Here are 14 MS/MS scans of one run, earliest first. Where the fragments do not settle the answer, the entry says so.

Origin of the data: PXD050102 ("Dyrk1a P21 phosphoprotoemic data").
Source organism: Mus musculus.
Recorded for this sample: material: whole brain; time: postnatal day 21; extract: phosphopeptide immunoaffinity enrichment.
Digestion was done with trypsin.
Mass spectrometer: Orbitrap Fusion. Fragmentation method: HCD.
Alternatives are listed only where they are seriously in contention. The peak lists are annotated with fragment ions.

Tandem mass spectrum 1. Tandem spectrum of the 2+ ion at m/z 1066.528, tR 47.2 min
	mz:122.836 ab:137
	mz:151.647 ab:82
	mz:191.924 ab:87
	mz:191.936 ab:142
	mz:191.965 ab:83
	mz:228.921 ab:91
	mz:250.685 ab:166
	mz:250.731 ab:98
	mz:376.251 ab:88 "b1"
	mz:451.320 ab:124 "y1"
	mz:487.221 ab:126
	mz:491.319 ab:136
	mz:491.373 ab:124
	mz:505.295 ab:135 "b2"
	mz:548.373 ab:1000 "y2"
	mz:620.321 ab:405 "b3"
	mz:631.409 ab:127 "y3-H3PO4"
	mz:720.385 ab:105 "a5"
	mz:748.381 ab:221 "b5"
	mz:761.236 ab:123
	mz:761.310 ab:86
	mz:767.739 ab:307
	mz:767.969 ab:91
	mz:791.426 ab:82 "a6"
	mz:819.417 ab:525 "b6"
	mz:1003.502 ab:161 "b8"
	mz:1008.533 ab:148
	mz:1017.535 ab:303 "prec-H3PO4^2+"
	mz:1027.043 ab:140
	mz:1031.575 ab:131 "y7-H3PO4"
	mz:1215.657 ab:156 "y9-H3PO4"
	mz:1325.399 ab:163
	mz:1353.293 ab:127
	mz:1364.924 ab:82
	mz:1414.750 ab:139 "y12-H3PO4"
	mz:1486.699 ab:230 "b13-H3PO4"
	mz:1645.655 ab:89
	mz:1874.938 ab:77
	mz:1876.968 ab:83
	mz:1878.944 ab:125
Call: (tmtpro)-AEDGAAPSPSSET(ph)PK(tmtpro)
Certainty: very likely, 95%

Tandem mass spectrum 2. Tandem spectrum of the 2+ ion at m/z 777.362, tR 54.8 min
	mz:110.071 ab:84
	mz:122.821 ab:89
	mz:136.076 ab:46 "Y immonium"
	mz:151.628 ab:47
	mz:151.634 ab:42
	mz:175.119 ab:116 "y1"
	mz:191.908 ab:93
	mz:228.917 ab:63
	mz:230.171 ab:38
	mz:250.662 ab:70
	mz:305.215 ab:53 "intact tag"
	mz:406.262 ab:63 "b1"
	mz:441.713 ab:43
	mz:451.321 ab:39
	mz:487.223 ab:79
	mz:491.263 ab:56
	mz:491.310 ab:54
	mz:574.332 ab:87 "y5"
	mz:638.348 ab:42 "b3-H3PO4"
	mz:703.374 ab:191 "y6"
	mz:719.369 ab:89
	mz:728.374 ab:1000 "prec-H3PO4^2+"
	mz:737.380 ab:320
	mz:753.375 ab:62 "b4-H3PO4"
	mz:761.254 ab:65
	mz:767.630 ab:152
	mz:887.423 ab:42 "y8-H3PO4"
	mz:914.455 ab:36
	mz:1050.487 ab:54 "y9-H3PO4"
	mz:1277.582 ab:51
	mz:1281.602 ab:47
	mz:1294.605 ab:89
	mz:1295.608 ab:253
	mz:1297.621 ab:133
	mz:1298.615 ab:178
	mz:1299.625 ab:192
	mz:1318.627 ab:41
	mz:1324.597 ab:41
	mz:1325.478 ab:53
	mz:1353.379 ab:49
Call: (tmtpro)-TYS(ph)DEASQLR
Certainty: near certain, 99%

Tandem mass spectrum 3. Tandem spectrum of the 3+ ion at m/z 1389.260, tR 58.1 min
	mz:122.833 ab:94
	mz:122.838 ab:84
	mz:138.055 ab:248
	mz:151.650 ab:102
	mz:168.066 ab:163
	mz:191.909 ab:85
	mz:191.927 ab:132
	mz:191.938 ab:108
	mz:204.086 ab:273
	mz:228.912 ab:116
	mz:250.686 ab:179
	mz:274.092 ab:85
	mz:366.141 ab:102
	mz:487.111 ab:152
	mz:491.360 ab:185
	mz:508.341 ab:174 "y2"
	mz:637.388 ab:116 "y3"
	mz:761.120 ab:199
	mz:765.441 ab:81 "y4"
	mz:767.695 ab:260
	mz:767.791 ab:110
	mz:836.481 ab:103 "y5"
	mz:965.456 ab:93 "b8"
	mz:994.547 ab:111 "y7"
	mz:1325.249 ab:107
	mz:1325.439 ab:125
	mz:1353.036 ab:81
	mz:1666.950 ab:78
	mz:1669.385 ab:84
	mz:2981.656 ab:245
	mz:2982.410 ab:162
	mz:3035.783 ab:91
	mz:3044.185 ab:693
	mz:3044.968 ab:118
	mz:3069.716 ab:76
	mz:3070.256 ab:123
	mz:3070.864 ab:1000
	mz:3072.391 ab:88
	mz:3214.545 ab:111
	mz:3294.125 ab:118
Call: (tmtpro)-EGGGDSSASS(ph)PTEEEQEQGEM(ox)SAC(cam)SDEGTAQEGK(tmtpro)
Certainty: long shot, 35%
Runners-up: (tmtpro)-EGGGDSSAS(ph)SPTEEEQEQGEM(ox)SAC(cam)SDEGTAQEGK(tmtpro) (long shot, 10%); something else (toss-up, 55%)
Positional isomers that this scan does not fully resolve.

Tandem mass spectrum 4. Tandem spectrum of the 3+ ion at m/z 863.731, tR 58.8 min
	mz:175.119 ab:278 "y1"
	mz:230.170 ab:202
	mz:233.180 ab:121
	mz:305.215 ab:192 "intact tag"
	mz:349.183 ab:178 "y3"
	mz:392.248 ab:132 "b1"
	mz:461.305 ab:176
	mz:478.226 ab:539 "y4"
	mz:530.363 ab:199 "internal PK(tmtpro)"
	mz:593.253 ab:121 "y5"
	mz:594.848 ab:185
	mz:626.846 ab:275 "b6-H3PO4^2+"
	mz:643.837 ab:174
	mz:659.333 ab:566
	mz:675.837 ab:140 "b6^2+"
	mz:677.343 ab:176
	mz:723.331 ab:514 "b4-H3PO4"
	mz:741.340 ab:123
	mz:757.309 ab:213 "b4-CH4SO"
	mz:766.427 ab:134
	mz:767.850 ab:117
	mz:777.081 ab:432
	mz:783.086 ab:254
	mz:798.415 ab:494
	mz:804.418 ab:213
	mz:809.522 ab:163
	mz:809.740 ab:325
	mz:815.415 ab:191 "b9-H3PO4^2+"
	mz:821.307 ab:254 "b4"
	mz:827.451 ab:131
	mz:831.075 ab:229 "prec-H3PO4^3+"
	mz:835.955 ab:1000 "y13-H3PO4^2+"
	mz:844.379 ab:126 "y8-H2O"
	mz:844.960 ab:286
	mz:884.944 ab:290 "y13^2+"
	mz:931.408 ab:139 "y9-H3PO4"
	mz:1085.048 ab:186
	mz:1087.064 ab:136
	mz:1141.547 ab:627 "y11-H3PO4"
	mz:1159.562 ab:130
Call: (tmtpro)-SM(ox)S(ph)DPK(tmtpro)PLS(ph)PTADESSR
Certainty: likely, 70%
Runners-up: (tmtpro)-S(ph)M(ox)SDPK(tmtpro)PLS(ph)PTADESSR (long shot, 15%); (tmtpro)-SM(ox)S(ph)DPK(tmtpro)PLSPT(ph)ADESSR (long shot, 10%)
Positional isomers that this scan does not fully resolve.

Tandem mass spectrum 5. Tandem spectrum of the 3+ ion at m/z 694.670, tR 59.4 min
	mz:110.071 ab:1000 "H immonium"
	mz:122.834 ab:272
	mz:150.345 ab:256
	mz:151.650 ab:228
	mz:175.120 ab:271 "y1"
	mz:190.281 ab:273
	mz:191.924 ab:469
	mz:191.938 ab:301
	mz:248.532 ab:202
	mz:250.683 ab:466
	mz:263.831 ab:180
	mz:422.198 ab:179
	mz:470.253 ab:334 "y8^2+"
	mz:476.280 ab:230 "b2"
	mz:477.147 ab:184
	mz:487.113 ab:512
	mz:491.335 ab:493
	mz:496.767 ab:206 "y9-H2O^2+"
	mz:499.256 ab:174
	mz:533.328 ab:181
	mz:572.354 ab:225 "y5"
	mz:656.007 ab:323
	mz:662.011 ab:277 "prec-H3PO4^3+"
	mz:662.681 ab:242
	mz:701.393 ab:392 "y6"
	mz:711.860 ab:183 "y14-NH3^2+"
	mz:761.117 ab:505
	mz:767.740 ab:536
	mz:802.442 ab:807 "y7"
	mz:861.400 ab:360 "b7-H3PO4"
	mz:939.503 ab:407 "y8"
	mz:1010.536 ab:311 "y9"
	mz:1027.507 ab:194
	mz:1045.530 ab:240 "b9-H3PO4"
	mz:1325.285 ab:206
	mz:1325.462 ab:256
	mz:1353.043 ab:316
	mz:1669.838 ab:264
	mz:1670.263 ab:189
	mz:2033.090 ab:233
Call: (tmtpro)-NGS(ph)SGDGIAHTEGILNR
Certainty: toss-up, 50%
Runners-up: (tmtpro)-NGSS(ph)GDGIAHTEGILNR (toss-up, 45%)
Positional isomers that this scan does not fully resolve.

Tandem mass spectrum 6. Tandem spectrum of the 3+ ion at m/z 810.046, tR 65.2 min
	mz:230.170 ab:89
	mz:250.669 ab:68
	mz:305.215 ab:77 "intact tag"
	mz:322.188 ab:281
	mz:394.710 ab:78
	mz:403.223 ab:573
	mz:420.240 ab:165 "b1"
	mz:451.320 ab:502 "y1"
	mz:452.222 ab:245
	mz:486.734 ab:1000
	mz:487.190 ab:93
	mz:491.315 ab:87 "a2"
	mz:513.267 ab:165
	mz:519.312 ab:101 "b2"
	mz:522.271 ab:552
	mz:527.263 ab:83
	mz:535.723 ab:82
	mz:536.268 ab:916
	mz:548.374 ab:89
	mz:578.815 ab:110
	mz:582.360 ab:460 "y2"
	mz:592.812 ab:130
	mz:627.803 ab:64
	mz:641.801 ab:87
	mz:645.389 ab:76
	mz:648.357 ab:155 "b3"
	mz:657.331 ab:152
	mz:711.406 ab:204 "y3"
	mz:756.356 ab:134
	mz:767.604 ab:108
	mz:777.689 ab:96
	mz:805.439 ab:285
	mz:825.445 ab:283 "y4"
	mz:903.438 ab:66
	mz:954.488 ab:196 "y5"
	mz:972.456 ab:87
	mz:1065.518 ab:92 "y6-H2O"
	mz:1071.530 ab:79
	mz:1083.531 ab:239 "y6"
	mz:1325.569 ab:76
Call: (tmtpro)-DVEM(ox)GNS(ph)VIEENEMK(tmtpro)
Certainty: near certain, 99%

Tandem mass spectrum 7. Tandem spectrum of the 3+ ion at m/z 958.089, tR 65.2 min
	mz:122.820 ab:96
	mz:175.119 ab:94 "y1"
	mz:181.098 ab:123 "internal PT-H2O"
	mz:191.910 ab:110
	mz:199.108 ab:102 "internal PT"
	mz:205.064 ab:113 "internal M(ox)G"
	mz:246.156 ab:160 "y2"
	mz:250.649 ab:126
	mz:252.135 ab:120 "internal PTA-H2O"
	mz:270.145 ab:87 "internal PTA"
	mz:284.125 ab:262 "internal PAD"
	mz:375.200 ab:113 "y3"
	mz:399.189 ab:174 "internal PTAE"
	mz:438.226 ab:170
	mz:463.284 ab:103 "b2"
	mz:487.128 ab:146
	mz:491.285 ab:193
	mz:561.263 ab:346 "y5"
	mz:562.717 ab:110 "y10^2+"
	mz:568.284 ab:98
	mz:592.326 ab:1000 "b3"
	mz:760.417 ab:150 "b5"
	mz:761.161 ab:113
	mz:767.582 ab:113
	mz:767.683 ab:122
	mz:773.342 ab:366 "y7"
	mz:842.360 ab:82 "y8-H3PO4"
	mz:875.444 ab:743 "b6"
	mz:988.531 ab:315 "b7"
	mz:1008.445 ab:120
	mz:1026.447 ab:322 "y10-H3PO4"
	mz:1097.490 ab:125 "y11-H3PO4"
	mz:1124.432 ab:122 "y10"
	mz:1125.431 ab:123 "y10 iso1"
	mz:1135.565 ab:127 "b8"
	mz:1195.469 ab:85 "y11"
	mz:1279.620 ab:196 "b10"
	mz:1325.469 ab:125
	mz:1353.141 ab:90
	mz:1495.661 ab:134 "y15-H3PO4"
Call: (tmtpro)-SAEPADLM(ox)GSPTAEAPSS(ph)PDGEEAR
Certainty: near certain, 98%

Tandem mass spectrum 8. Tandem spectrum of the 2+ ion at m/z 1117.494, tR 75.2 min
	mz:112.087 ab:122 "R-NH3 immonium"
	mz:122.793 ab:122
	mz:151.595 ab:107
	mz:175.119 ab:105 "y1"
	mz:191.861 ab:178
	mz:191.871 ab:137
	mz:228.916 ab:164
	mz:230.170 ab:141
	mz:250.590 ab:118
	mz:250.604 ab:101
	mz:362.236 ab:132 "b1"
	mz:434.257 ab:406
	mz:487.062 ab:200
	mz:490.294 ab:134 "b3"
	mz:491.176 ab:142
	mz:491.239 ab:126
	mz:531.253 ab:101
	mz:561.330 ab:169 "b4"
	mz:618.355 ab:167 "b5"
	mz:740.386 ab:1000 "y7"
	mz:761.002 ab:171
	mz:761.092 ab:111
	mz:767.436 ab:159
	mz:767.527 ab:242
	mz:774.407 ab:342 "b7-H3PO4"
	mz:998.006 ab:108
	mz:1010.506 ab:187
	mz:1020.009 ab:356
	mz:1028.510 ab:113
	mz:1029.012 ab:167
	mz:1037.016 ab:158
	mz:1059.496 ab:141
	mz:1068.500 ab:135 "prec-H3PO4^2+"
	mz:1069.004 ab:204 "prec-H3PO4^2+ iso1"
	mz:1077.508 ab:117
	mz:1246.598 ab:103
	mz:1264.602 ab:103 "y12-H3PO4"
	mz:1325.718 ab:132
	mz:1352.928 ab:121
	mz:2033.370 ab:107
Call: (tmtpro)-GGAAGSS(ph)PEQTS(ph)PPGGAWR
Certainty: toss-up, 60%
Runners-up: (tmtpro)-GGAAGS(ph)SPEQTS(ph)PPGGAWR (long shot, 25%); something else (long shot, 15%)
Positional isomers that this scan does not fully resolve.

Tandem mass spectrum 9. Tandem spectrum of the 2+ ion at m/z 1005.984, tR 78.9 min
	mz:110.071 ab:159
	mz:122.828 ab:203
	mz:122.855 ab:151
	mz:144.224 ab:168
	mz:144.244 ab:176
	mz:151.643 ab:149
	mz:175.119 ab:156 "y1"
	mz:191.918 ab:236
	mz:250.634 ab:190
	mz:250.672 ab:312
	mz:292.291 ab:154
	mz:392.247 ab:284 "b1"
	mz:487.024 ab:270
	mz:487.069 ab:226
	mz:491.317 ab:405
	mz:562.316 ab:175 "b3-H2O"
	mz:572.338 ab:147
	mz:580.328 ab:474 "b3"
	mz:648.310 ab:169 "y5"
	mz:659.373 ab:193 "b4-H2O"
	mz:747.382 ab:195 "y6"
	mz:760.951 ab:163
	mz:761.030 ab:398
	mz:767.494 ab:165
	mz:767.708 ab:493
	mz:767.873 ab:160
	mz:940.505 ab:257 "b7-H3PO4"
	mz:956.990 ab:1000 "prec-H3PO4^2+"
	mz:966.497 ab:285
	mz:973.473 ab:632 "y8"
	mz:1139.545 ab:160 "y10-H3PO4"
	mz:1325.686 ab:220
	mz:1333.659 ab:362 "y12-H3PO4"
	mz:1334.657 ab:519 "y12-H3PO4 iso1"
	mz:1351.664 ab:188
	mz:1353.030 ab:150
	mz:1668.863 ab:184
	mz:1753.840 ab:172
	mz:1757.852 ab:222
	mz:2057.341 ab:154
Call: (tmtpro)-STSPPPS(ph)PEVWAESR
Certainty: very likely, 95%

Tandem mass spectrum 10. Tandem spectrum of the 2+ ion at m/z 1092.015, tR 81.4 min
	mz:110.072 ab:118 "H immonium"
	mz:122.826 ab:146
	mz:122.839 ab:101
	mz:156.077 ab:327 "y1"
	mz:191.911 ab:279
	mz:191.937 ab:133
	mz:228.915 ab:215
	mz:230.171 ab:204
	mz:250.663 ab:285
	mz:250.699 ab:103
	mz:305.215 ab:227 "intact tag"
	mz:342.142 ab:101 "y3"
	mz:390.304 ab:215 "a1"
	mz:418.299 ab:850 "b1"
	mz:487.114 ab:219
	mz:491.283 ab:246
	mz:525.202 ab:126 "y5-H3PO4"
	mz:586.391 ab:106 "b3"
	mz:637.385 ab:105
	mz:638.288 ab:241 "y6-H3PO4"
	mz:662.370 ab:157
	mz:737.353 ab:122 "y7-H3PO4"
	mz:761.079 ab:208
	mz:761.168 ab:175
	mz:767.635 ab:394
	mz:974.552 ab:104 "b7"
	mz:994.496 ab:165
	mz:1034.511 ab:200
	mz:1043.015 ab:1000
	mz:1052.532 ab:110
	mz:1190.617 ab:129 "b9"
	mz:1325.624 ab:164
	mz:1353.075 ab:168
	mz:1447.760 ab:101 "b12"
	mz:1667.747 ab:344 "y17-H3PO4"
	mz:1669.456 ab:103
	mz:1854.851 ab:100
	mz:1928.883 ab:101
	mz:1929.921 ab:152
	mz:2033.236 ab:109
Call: (tmtpro)-LPATSAESESAVIS(ph)NGEH
Certainty: near certain, 99%

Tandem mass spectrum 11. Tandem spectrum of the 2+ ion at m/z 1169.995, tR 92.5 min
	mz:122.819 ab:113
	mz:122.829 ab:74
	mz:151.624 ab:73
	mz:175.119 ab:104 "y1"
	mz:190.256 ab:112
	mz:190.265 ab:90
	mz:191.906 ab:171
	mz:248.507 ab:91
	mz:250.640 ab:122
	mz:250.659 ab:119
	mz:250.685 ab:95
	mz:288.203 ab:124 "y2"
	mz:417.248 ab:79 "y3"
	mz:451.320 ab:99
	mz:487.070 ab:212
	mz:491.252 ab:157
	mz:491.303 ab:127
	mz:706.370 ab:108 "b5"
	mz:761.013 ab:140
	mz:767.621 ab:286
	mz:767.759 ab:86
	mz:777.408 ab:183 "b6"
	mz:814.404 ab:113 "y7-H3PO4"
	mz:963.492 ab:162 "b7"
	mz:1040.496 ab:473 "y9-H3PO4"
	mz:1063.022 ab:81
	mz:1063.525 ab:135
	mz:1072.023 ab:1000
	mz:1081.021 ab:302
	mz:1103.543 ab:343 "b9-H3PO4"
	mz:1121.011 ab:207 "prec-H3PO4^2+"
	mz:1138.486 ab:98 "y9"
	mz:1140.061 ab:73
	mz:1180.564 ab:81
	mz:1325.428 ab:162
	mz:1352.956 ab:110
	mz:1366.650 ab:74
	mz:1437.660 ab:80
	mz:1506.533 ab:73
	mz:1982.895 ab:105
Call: (tmtpro)-SEGGAAWGT(ph)PEAS(ph)QEELR
Certainty: very likely, 90%

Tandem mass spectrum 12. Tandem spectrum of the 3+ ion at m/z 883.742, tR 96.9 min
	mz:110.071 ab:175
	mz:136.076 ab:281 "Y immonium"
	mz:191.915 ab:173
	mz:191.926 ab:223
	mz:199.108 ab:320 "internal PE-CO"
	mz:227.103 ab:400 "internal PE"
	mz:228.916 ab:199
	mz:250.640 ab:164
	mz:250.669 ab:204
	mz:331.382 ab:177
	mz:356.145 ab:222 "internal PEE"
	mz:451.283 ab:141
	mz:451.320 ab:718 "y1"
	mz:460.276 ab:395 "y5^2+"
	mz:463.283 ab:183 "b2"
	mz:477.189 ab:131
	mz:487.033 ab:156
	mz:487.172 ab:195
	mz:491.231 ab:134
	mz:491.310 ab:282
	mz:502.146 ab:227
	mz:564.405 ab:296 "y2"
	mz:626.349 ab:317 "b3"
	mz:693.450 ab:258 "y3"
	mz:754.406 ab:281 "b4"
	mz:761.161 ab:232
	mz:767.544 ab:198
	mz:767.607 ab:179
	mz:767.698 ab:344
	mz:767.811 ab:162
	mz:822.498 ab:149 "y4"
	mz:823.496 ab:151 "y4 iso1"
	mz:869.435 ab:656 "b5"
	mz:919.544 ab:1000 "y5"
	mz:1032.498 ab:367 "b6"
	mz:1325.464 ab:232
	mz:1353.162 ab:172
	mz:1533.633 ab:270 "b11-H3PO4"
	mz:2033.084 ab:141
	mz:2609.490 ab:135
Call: (tmtpro)-SAYQDYDS(ph)DSDVPEELK(tmtpro)
Certainty: toss-up, 60%
Runners-up: (tmtpro)-SAYQDYDSDS(ph)DVPEELK(tmtpro) (toss-up, 40%)
Positional isomers that this scan does not fully resolve.

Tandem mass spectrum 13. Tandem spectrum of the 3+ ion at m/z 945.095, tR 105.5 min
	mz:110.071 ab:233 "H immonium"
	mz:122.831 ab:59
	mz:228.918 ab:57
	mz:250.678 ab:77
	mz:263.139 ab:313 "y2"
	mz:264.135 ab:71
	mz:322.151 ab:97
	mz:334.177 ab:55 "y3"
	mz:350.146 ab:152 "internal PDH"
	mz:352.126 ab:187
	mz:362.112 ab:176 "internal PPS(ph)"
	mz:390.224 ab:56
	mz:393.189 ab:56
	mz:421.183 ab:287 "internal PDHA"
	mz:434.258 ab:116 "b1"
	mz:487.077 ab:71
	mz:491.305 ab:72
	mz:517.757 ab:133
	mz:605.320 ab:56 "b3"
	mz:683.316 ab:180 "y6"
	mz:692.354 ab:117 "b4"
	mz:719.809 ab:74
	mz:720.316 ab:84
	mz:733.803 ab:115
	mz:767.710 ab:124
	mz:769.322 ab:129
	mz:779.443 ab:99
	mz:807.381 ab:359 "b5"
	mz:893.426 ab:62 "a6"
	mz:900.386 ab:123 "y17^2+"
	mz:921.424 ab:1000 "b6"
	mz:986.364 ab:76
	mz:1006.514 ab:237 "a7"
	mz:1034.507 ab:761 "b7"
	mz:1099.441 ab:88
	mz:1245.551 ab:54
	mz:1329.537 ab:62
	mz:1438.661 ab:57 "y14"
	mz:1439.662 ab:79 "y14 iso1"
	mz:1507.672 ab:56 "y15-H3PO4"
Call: (tmtpro)-ENGSDNLPPS(ph)PGSGDQTLPDHAPF
Certainty: very likely, 85%
Runners-up: something else (long shot, 15%)

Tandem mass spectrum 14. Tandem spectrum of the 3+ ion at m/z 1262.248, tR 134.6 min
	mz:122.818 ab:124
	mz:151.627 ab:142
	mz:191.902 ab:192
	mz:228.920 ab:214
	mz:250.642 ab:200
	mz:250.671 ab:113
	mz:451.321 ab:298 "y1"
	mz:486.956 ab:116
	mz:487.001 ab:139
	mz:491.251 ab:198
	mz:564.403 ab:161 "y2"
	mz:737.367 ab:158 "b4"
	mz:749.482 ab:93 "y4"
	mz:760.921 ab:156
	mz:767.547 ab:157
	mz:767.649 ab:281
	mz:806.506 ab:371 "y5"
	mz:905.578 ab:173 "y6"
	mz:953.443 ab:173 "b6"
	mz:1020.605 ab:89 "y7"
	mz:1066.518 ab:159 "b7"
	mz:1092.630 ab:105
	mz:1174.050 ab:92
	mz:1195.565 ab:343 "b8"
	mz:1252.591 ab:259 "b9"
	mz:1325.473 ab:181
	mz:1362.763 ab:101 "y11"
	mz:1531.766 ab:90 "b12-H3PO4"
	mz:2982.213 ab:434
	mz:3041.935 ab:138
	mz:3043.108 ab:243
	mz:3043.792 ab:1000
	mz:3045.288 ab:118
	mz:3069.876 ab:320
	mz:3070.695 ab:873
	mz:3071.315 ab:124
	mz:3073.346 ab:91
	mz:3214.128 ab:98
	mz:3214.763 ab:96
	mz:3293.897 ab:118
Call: (tmtpro)-TSEDTDLEGPLS(ph)PDSS(ph)PTEVGDADVGGQLK(tmtpro)
Certainty: toss-up, 60%
Runners-up: (tmtpro)-TSEDTDLEGPLS(ph)PDS(ph)SPTEVGDADVGGQLK(tmtpro) (long shot, 15%); (tmtpro)-TSEDTDLEGPLSPDS(ph)S(ph)PTEVGDADVGGQLK(tmtpro) (long shot, 10%); (tmtpro)-TSEDTDLEGPLS(ph)PDSSPT(ph)EVGDADVGGQLK(tmtpro) (long shot, 5%); something else (long shot, 10%)
Positional isomers that this scan does not fully resolve.